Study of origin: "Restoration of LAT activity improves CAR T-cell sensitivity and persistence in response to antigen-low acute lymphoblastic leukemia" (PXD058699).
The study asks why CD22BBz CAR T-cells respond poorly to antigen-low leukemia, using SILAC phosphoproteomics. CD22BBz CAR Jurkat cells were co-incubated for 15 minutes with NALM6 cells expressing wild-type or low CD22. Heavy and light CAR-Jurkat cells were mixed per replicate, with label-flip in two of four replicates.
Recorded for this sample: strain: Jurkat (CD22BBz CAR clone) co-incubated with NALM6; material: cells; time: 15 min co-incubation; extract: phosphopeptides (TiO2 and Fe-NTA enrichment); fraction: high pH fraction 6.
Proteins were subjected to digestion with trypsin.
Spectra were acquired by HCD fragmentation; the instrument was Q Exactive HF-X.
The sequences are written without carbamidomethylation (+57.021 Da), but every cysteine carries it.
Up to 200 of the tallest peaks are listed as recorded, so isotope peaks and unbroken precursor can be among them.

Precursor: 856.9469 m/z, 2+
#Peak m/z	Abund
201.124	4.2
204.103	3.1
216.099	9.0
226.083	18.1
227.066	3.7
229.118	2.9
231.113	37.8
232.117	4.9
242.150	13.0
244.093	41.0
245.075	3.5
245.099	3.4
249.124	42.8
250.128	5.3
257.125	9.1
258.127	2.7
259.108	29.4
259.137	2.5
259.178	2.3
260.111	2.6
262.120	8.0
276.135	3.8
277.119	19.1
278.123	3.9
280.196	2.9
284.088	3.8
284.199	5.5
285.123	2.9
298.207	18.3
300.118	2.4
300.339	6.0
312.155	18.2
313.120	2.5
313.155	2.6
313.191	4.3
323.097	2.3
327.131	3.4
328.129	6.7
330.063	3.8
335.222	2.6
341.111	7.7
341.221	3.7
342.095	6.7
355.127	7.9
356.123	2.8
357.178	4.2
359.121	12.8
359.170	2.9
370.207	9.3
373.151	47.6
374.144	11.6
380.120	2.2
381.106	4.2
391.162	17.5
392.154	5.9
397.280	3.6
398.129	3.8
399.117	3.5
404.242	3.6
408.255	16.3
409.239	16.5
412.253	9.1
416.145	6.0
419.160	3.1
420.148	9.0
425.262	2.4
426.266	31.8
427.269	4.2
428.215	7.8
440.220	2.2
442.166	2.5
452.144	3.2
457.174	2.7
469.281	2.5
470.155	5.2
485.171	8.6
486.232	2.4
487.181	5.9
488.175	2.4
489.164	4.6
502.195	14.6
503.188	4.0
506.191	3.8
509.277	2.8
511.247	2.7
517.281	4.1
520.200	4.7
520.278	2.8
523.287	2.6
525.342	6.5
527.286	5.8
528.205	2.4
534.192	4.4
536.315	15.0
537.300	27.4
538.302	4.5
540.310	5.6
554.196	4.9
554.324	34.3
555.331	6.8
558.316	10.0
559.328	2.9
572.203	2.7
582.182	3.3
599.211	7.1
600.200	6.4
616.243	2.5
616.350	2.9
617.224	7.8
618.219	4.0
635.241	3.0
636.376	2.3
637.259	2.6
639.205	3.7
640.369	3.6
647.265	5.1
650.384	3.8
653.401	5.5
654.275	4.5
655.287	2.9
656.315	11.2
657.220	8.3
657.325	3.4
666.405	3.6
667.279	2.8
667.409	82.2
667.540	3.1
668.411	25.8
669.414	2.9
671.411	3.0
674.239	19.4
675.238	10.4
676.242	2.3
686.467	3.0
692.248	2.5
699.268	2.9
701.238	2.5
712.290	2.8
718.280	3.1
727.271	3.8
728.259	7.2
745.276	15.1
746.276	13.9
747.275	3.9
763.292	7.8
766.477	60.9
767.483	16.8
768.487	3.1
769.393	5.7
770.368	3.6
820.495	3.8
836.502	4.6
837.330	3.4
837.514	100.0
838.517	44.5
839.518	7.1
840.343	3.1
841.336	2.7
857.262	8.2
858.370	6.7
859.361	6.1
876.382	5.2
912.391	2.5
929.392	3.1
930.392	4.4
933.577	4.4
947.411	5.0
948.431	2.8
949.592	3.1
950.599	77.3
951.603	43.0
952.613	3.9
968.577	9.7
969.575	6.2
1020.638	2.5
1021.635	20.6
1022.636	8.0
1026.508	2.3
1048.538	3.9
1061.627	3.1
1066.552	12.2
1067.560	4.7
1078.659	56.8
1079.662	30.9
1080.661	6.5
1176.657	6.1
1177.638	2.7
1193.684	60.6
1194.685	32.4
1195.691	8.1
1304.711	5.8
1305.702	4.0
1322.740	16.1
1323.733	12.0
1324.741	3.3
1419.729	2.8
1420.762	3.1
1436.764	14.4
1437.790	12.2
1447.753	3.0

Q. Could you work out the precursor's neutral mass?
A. In daltons, 1711.879, from (m/z − 1.00728) × 2.

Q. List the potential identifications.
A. EFNEDGALAVLQQFK(+4.03) - 0.99

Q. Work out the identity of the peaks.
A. y7 at 837.514 | y5 at 667.409 | y8 at 950.599 | y6 at 766.477 | y11 at 1193.684 | y10 at 1078.659 | b3-H2O at 373.151 | y7 iso1 at 838.517 | y8 iso1 at 951.603 | a2 at 249.124 | internal NE at 244.093 | y4 at 554.324 | y11 iso1 at 1194.685 | y3 at 426.266 | y10 iso1 at 1079.662 | b2-H2O at 259.108 | y4-NH3 at 537.300 | y5 iso1 at 668.411 | y9 at 1021.635 | b6-H2O at 674.239 | b2 at 277.119 | y2 at 298.207 | internal NE-H2O at 226.083 | b3 at 391.162 | y6 iso1 at 767.483 | y3-NH3 at 409.239 | y3-H2O at 408.255 | b7-H2O at 745.276 | y4-H2O at 536.315 | b4-H2O at 502.195 | y13 at 1436.764 | b7-H2O iso1 at 746.276 | internal LQ at 242.150 | internal NED at 359.121 | b6-H2O iso1 at 675.238 | internal LQQ at 370.207 | internal AVLQ at 412.253 | internal QQ at 257.125 | internal NE-CO at 216.099 | y11 iso2 at 1195.691 | y9 iso1 at 1022.636 | internal FN at 262.120 | b7 at 763.292 | b5-H2O at 617.224 | internal NED-H2O at 341.111 | y7 iso2 at 839.518 | y4 iso1 at 555.331 | y10 iso2 at 1080.661 | y11-NH3 at 1176.657 | internal NEDG at 416.145 | y12-H2O at 1304.711 | internal LAV at 284.199 | a2 iso1 at 250.128 | b8 at 876.382 | b9 at 947.411 | b4 at 520.200 | y4-NH3 iso1 at 538.302 | b9-NH3 at 930.392 | y8-NH3 at 933.577 | internal DGAL at 357.178 | y3 iso1 at 427.269 | internal LQQF at 517.281 | b2 iso1 at 278.123 | b7-H2O iso2 at 747.275 | y8 iso2 at 952.613 | internal QF at 276.135 | internal FNED at 506.191 | y5-NH3 at 650.384 | y7-NH3 at 820.495 | internal VLQ at 341.221 | internal LAVL at 397.280 | internal NE iso1 at 245.099 | y10-NH3 at 1061.627 | y6 iso2 at 768.487 | y2-H2O at 280.196 | y5 iso2 at 669.414 | internal QQ iso1 at 258.127 | b2-H2O iso1 at 260.111 | internal VLQQ at 469.281 | b6 at 692.248 | b6-H2O iso2 at 676.242